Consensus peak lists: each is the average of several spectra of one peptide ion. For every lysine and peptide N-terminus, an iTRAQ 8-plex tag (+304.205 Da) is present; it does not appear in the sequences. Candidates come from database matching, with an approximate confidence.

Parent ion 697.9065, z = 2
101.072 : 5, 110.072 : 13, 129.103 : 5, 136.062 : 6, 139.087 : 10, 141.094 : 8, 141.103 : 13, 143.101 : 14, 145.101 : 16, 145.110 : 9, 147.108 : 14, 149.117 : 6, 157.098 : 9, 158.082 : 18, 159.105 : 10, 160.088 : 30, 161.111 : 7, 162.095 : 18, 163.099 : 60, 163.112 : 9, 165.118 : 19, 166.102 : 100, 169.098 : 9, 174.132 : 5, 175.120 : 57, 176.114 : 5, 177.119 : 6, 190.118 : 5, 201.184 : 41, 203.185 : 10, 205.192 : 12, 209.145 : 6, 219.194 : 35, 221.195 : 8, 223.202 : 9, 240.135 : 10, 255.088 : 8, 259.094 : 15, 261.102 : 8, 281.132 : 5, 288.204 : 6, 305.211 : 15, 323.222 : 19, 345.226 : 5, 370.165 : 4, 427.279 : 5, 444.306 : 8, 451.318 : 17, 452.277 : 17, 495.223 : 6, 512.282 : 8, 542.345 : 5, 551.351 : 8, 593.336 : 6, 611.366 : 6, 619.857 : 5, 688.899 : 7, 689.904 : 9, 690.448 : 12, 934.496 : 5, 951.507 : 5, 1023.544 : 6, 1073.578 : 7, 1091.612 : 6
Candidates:
* FVVEGDLRR: 0.90
Mods: only the fixed ones; Formula: C55[13C]7H103N18[15N]O17; Calculated monoisotopic mass: 1393.7985 Da; Source protein: Small ribosomal subunit protein uS13 (rpsM, P0A7S9); Species: Escherichia coli; Residues the ladder does not order: V3-D6, L7-R8
What each peak is:
175.120: y1+
305.211: intact tag
427.279: y3-NH3+
444.306: y3+
452.277: b1+
551.351: b2+
688.899: precursor-H2O++
951.507: b6+

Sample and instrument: Sample from Escherichia coli. Peptides were fragmented with HCD.